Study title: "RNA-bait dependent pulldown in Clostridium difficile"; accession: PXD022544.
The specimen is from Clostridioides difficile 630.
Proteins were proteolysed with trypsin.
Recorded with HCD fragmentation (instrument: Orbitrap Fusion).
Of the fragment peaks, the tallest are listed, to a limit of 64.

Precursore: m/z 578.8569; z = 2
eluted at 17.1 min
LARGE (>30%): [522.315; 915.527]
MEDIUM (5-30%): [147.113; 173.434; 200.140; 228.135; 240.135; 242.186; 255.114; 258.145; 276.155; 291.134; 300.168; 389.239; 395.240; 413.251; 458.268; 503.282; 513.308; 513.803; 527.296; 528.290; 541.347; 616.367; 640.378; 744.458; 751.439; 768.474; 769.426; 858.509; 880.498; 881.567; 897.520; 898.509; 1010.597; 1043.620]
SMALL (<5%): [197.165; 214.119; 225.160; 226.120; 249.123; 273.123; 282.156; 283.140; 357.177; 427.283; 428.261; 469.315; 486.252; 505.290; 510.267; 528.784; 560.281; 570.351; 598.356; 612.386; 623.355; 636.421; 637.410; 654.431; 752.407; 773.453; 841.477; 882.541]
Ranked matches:
- IKGNKINIEK (very strong)
Explained intensity: 72% | Bonds covered: 9 of 9 | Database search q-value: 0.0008 | Protein: ATP-dependent RNA helicase CshA (CD630_07610, Q189V7) | Position in protein: 522-531 | Precursor neutral mass: 1155.699 Da
What each peak is: {"y1": 147.113, "internal-IN-CO": 200.140, "b2-NH3": 225.160, "internal-IN": 228.135, "b2": 242.186, "y2-H2O": 258.145, "y2": 276.155, "internal-KGN": 300.168, "internal-NIE": 357.177, "y3": 389.239, "b4-H2O": 395.240, "b4": 413.251, "internal-KGNK": 428.261, "y8(2+)": 458.268, "internal-KINI": 469.315, "y4-NH3": 486.252, "y4": 503.282, "y9-H2O(2+)": 513.308, "y9-NH3(2+)": 513.803, "y9(2+)": 522.315, "b5": 541.347, "y5-H2O": 598.356, "y5": 616.367, "b6-H2O": 636.421, "b6-NH3": 637.410, "b6": 654.431, "y6": 744.458, "b7-NH3": 751.439, "b7": 768.474, "y7-NH3": 841.477, "y7": 858.509, "y8-H2O": 897.520, "y8": 915.527, "b9": 1010.597, "y9": 1043.620}